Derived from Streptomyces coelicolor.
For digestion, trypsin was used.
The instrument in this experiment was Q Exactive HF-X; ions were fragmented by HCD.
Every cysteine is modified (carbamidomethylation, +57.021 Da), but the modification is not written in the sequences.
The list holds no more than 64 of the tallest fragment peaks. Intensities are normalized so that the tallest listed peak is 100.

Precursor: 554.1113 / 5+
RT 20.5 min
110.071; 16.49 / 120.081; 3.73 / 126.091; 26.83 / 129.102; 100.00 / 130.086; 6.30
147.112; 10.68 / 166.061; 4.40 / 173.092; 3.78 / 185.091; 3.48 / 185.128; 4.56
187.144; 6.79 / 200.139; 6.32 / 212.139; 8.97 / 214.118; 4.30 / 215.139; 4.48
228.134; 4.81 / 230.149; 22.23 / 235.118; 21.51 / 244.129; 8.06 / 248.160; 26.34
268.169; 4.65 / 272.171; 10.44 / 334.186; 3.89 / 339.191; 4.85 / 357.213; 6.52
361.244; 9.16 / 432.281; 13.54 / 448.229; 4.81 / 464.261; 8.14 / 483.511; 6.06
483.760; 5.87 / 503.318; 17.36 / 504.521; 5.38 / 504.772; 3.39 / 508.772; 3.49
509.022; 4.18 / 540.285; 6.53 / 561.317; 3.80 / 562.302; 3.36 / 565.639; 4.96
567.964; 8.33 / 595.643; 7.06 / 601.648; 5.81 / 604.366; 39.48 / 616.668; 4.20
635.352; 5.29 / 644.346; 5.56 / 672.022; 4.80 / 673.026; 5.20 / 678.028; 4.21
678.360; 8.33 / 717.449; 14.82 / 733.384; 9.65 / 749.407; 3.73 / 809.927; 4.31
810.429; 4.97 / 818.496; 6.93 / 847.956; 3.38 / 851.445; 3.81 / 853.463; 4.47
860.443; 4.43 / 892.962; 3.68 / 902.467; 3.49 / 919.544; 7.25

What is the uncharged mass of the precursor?
2765.520 Da, found by subtracting 1.00728 from the m/z and multiplying the difference by 5.

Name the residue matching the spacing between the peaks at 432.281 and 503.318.
The interval measures 71.037 and matches alanine (A), residue mass 71.037.

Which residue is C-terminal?
Lysine, i.e. K.

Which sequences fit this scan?
* TKPHVNIGTIGHIDHGK(+42.01)TTLTAAITK, probability 99%

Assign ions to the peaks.
imm H at 110.071, imm K(ac)-NH3 at 126.091, y1-H2O at 129.102, y1-NH3 at 130.086, y1 at 147.112, b2-H2O at 212.139, b2 at 230.149, internal-TAA at 244.129, y2 at 248.160, internal-PHV at 334.186, b6²⁺ at 339.191, internal-LTAA at 357.213, y3 at 361.244, y4 at 432.281, internal-PHVN at 448.229, b4 at 464.261, y5 at 503.318, internal-PHVNI at 561.317, y6 at 604.366, b17³⁺ at 616.668, y7 at 717.449, y8 at 818.496, y16²⁺ at 853.463, y9 at 919.544

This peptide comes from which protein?
Elongation factor Tu-1 (tuf1, P40174), residues 9 to 34.